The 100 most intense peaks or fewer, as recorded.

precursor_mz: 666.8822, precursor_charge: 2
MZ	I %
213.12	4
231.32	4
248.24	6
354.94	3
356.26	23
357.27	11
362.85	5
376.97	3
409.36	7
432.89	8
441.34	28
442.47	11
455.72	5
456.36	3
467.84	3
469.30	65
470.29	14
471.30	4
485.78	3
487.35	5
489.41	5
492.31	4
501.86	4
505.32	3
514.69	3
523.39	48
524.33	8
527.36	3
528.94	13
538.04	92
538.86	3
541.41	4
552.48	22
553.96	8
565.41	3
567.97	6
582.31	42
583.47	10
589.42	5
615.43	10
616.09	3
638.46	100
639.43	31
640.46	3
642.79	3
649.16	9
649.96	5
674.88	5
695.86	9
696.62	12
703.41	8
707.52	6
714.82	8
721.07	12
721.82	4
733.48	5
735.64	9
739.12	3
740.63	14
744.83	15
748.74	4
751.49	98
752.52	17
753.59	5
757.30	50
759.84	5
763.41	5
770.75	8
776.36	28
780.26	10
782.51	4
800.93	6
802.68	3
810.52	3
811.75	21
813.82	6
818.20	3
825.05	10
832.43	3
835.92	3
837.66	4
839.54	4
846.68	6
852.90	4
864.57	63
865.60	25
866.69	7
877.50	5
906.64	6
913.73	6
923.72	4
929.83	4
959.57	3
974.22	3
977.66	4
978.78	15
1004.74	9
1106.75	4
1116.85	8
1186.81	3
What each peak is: 248.24 (y2) | 356.26 (b3) | 432.89 (y7(2+)) | 441.34 (a4) | 469.30 (b4) | 470.29 (b4 isotope) | 505.32 (y4-H2O) | 523.39 (y4) | 524.33 (y4 isotope) | 528.94 (y9-H2O(2+)) | 538.04 (y9(2+)) | 565.41 (b5-NH3) | 582.31 (b5) | 583.47 (b5 isotope) | 638.46 (y5) | 639.43 (y5 isotope) | 733.48 (y6-H2O) | 751.49 (y6) | 752.52 (y6 isotope) | 782.51 (a7) | 810.52 (b7) | 864.57 (y7) | 865.60 (y7 isotope) | 959.57 (y8-H2O) | 977.66 (y8) | 1186.81 (b10)
Matches:
  [Gln->pyro-Glu]-QFPILLDFKTK | almost certain, 99%
Mods: cyclisation to pyroglutamate on the N-terminus
Mass error: +0.7 ppm
Cleavages seen: 8 of 10
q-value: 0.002
Species: Homo sapiens
Precursor neutral mass: 1331.750 Da

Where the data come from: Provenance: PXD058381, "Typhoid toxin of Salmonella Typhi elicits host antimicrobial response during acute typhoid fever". The sample originates from Homo sapiens. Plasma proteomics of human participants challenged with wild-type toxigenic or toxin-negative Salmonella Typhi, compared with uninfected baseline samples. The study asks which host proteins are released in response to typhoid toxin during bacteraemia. The sample: material: blood plasma, immunodepleted of 14 abundant proteins. Proteins were subjected to digestion with trypsin. The fragmentation method was CID, and the measurements were made on LTQ Orbitrap Elite. Fragment m/z values are accurate only to about 0.5.